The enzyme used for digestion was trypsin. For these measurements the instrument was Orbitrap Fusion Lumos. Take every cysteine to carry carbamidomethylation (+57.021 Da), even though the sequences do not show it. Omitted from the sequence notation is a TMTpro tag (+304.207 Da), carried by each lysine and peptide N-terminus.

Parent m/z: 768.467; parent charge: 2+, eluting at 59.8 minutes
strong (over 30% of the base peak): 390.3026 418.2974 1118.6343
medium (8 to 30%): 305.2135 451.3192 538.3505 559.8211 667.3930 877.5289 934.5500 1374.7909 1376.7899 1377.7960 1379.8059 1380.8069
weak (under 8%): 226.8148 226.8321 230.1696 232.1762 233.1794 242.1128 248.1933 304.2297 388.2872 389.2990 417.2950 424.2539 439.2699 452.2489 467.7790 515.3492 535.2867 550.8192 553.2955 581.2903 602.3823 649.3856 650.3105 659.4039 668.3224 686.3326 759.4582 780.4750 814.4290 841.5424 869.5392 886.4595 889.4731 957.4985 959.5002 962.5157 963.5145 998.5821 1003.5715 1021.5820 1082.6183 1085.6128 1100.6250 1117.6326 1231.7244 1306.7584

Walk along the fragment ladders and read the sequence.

Neutral mass 1534.919 Da (precursor m/z 768.467, 2+).

Reading from the C-terminal end, the y series starts at water plus a proton (19.018):
y1 451.3192: +432.3014 = K(+304.21)
y2 538.3505: +87.0313 = S
y3 667.3930: +129.0425 = E
y4 780.4750: +113.0820 = L/I
y5 877.5289: +97.0539 = P
y6 934.5500: +57.0211 = G
y7 1021.5820: +87.0320 = S
y8 1118.6343: +97.0523 = P
Remaining mass between the last y ion and MH+: 417.29 = L/I with the terminal +304.21

The b series is read from the N-terminus and starts from a proton (1.007):
b1 418.2974: +417.2901 = L/I with the terminal +304.21
b2 515.3492: +97.0518 = P
b3 602.3823: +87.0331 = S
b4 659.4039: +57.0216 = G
b6 869.5392: +210.1353 = possibly L/I + P (order not shown)
b7 998.5821: +129.0429 = E
b8 1085.6128: +87.0307 = S
From the last b ion to the whole peptide (MH+, less water): 432.30 = K(+304.21)

IPSGPIESK is the matched peptide, and its calculated mass is 1534.922 Da. The ladders do not distinguish L from I.

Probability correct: 99%
Annotation: y1 451.3192 | y2 538.3505 | y3 667.3930 | y4 780.4750 | y5 877.5289 | y5++ 439.2699 | y6 934.5500 | y6++ 467.7790 | y7 1021.5820 | y8 1118.6343 | y8++ 559.8211 | b1 418.2974 | b2 515.3492 | b3 602.3823 | b4 659.4039 | b6 869.5392 | b7 998.5821 | b8 1085.6128 | y3-H2O 649.3856 | y7-H2O 1003.5715 | y8-H2O 1100.6250 | y8-H2O++ 550.8192 | a1 390.3026 | a6 841.5424 | parent-H2O++ 759.4582 | int PSG 242.1128 | int PSGPI 452.2489 | int PSGPIE 581.2903 | intact tag 305.2135